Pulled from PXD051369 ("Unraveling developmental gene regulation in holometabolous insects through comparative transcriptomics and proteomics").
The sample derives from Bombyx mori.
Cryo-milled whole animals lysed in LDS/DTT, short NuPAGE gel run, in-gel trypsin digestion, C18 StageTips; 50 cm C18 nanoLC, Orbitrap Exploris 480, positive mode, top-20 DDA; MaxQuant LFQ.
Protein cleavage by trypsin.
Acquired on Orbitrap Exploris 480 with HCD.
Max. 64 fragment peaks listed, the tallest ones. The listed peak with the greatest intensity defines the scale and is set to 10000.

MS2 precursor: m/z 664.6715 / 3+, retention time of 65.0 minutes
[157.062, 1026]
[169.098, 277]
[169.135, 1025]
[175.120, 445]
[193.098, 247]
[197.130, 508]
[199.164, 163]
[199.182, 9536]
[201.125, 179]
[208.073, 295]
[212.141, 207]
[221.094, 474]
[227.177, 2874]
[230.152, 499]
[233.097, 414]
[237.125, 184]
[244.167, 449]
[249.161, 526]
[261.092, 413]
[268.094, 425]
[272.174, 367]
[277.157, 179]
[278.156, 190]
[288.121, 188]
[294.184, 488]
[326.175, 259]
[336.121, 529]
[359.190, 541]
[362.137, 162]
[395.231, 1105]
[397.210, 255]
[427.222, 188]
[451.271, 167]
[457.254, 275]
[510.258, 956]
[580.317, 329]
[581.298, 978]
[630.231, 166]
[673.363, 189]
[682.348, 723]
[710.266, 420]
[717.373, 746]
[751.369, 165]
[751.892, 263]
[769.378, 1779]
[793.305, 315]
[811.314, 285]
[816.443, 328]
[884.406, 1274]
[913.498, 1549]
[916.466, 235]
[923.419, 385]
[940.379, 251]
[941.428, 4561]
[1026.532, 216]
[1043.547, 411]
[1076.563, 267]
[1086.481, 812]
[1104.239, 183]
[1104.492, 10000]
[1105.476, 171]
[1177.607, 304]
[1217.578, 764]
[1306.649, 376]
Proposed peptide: METKPVETYPVHEYLR - strong
Formula: C90H138N22O27S
Calculated mass: 1990.9822 Da
Mass error: +5.2 ppm
Neutral mass: 1990.993 Da
Annotation:
[157.062, 1026] = ?
[169.098, 277] = ?
[169.135, 1025] = ?
[175.120, 445] = y1+
[193.098, 247] = ?
[197.130, 508] = ?
[199.164, 163] = ?
[199.182, 9536] = ?
[201.125, 179] = ?
[208.073, 295] = ?
[212.141, 207] = ?
[221.094, 474] = ?
[227.177, 2874] = ?
[230.152, 499] = ?
[233.097, 414] = a2+
[237.125, 184] = ?
[244.167, 449] = ?
[249.161, 526] = ?
[261.092, 413] = b2+
[268.094, 425] = ?
[272.174, 367] = ?
[277.157, 179] = ?
[278.156, 190] = ?
[288.121, 188] = ?
[294.184, 488] = ?
[326.175, 259] = ?
[336.121, 529] = ?
[359.190, 541] = y5++
[362.137, 162] = b3+
[395.231, 1105] = ?
[397.210, 255] = ?
[427.222, 188] = ?
[451.271, 167] = y3+
[457.254, 275] = y7++
[510.258, 956] = ?
[580.317, 329] = y4+
[581.298, 978] = ?
[630.231, 166] = ?
[673.363, 189] = ?
[682.348, 723] = ?
[710.266, 420] = ?
[717.373, 746] = y5+
[751.369, 165] = ?
[751.892, 263] = y12++
[769.378, 1779] = ?
[793.305, 315] = ?
[811.314, 285] = ?
[816.443, 328] = y6+
[884.406, 1274] = ?
[913.498, 1549] = y7+
[916.466, 235] = ?
[923.419, 385] = ?
[940.379, 251] = ?
[941.428, 4561] = ?
[1026.532, 216] = ?
[1043.547, 411] = ?
[1076.563, 267] = y8+
[1086.481, 812] = ?
[1104.239, 183] = ?
[1104.492, 10000] = ?
[1105.476, 171] = ?
[1177.607, 304] = y9+
[1217.578, 764] = ?
[1306.649, 376] = y10+